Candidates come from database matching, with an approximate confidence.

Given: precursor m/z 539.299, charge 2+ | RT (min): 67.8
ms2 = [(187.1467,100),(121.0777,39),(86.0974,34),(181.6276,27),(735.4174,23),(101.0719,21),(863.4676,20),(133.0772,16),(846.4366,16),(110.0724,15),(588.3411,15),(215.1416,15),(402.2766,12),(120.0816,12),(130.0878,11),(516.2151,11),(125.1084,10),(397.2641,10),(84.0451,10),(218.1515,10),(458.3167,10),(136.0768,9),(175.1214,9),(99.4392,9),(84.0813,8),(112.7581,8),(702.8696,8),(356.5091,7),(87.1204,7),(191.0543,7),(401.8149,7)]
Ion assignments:
84.0451 Q-NH3 immonium
84.0813 K-NH3 immonium
86.0974 L/I immonium
101.0719 Q immonium
120.0816 F immonium
130.0878 y1-NH3
187.1467 a2
215.1416 b2
218.1515 y2
402.2766 y4
588.3411 y6
735.4174 y7
846.4366 y8-NH3
863.4676 y8
Match: TIQFADALAK
Reliability: 99%
Modifications: none | Formula: C49H80N12O15 | Share of listed intensity explained: 60% | Measured neutral mass: 1076.583 Da | Order not shown by the fragments: T1-I2, A5-D6, A7-L8, A9-K10

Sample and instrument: The origin of the sample is Arabidopsis thaliana. Immunoprecipitation of tagged DCS proteins, on-bead Lys-C/trypsin digestion, StageTip cleanup; Easy-nLC 1200 with a 35 cm C18 column, 75 min gradient; Orbitrap Eclipse DDA with HCD fragmentation and ion-trap MS2. The sample: genotype: DCS2 overexpression (YFP tag); treatment: immunoprecipitation bait DCS2 (YFP tag). Protease used: trypsin. Note that fragmentation was by HCD.